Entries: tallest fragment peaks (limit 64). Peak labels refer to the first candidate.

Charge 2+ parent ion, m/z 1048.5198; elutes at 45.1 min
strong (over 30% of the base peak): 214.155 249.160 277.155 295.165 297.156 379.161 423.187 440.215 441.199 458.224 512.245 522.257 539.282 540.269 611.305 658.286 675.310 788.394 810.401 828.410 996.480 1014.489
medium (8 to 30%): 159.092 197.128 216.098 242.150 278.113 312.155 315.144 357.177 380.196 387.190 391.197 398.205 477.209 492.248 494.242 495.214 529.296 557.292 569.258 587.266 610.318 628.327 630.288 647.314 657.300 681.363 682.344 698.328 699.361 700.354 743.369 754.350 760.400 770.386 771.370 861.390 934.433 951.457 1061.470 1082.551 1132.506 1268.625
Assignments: 159.092 immonium W, 214.155 a2, 216.098 internal TN, 242.150 b2, 277.155 y2-H2O, 278.113 internal NY, 295.165 y2, 297.156 internal PAQ, 357.177 b3, 379.161 internal TNY, 387.190 internal DTVA, 391.197 internal NYL, 398.205 internal PAQT, 440.215 b4-H2O, 441.199 b4-NH3, 458.224 b4, 492.248 internal TNYL, 512.245 internal PAQTN, 529.296 a5, 539.282 b5-H2O, 540.269 b5-NH3, 557.292 b5, 610.318 b6-H2O, 611.305 b6-NH3, 628.327 b6, 675.310 internal PAQTNY, 681.363 b7-H2O, 682.344 b7-NH3, 699.361 b7, 810.401 b8-H2O, 828.410 b8, 996.480 b9-H2O, 1014.489 b9, 1082.551 y9, 1268.625 y10
Ranking:
* QIDTVAAEWPAQTNYLYL 99%
Modified residues: none; Chemical formula: C97H142N22O30; Calculated monoisotopic mass: 2095.0262 Da; Error: -0.6 ppm; Cleavages seen: 9 of 17; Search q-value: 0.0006; Source protein: Multifunctional protein CAD (CAD, P27708); Order not fixed by the main ion series: Q1-I2, P10-L16, Y17-L18

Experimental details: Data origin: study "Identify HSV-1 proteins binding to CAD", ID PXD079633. The sample comes from Homo sapiens. Sample conditions: strain: HEK293T; material: cell lysate; genotype: overexpression of Flag-tagged CAD; treatment: HSV-1 infection. Protease used: trypsin. Mass spectrometer: Q Exactive. Fragmentation method: HCD.